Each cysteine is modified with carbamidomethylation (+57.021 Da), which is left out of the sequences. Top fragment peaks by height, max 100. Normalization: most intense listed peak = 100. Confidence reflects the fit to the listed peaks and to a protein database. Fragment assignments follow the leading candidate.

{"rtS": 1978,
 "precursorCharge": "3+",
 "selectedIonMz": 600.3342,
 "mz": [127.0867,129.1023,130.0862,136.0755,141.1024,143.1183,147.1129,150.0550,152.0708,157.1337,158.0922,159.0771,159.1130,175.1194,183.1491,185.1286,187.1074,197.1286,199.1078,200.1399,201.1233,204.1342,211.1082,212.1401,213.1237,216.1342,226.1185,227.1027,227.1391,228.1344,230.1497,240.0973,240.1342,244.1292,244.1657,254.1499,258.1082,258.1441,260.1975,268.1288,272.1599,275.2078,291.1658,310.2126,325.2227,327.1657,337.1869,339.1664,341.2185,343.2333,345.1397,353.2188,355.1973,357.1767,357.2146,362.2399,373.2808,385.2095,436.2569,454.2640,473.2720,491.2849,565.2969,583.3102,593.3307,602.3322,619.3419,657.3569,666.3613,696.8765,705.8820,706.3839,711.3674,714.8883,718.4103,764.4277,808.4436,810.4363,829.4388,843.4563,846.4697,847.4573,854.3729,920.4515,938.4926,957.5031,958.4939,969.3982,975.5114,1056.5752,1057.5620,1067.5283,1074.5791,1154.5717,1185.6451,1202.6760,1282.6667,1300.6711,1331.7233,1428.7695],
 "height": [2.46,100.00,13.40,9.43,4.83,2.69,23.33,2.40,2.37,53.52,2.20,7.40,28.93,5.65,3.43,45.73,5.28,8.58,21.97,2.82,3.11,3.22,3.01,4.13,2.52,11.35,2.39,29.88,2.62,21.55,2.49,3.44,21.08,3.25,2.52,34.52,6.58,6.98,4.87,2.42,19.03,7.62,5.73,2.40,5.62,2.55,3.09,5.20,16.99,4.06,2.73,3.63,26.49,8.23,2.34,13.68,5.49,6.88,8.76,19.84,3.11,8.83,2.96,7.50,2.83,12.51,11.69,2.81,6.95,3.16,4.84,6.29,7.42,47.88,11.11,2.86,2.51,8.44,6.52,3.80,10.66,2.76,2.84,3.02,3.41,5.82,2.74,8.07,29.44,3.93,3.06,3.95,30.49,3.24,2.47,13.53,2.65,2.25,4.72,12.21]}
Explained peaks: 129.1023 is y1-H2O | 130.0862 is y1-NH3 | 147.1129 is y1 | 157.1337 is a2 | 159.0771 is AS internal | 159.1130 is SV-CO internal | 185.1286 is b2 | 187.1074 is SV internal | 197.1286 is VP internal | 199.1078 is PE-CO internal | 200.1399 is QV-CO internal | 216.1342 is SK internal | 227.1027 is PE internal | 228.1344 is QV internal | 230.1497 is EK-CO internal | 240.0973 is EQ-H2O internal | 240.1342 is EK-H2O internal | 244.1657 is a3 | 254.1499 is b3-H2O | 258.1082 is EQ internal | 258.1441 is EK internal | 272.1599 is b3 | 275.2078 is y2 | 337.1869 is PEK-H2O internal | 339.1664 is VEQ-H2O internal | 345.1397 is QES internal | 353.2188 is b4-H2O | 355.1973 is PEK internal | 357.1767 is VEQ internal | 357.2146 is EKV internal | 362.2399 is y3 | 454.2640 is VPEK internal | 473.2720 is y4-H2O | 491.2849 is y4 | 583.3102 is PEKVE internal | 593.3307 is y10-NH3++ | 619.3419 is y5 | 657.3569 is y11-H2O++ | 666.3613 is y11++ | 705.8820 is y12-H2O++ | 706.3839 is y12-H2O++ M+1 | 711.3674 is PEKVEQ internal | 714.8883 is y12++ | 718.4103 is y6 | 764.4277 is y13++ | 829.4388 is y7-NH3 | 843.4563 is y15++ | 846.4697 is y7 | 957.5031 is y8-H2O | 975.5114 is y8 | 1056.5752 is y9-H2O | 1057.5620 is y9-NH3 | 1074.5791 is y9 | 1185.6451 is y10-NH3 | 1202.6760 is y10 | 1331.7233 is y11 | 1428.7695 is y12
Peptide: IASVPEKVEQVQESKK 99%
Modified residues: none | Molecular formula: C78H135N21O27 | Monoisotopic mass: 1797.9836 Da | Mass error: -1.6 ppm | From protein: LysM domain protein (TDE_2281, Q73KD7) | Protein positions: 206-221 | Observed mass: 1797.981 Da | Order not fixed by the main ion series: none

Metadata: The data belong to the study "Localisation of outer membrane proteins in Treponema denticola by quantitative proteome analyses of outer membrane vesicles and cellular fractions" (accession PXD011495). The sample is from Treponema denticola ATCC 35405. Conditions of this sample: strain: ATCC 35405. Digestion enzyme: trypsin. MS/MS acquired on Q Exactive.